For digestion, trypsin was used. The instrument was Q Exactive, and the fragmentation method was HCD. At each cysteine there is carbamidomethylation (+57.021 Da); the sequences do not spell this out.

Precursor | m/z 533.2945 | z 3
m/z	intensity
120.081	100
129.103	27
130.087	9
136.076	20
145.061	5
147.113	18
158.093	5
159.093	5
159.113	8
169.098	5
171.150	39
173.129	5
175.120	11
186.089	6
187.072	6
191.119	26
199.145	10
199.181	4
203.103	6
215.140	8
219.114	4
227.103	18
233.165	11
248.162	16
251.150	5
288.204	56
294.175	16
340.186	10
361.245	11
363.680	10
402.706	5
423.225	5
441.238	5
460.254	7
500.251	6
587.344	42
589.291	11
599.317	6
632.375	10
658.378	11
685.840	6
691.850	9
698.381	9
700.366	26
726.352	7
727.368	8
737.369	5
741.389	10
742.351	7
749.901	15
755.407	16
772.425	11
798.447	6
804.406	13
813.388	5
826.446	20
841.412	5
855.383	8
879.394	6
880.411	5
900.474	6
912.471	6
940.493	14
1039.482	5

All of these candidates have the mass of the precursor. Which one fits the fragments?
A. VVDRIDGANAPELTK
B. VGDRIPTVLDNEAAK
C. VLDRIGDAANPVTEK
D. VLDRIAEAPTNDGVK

VVDRIDGANAPELTK, labeled A. b and y ions matched to peaks: 15 for A, 2 for B, 2 for C and 2 for D.

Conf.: near certain
Peak assignments:
129.103	y1-H2O
130.087	y1-NH3
147.113	y1
171.150	a2
199.145	b2
248.162	y2
294.175	y5 2+
340.186	internal-PEL
361.245	y3
441.238	internal-PELT
500.251	internal-DRID
587.344	y5
658.378	y6
691.850	y13-NH3 2+
698.381	b6
700.366	y13 2+
741.389	y14-NH3 2+
749.901	y14 2+
755.407	b7
772.425	y7
798.447	a8
826.446	b8
900.474	y9
940.493	b9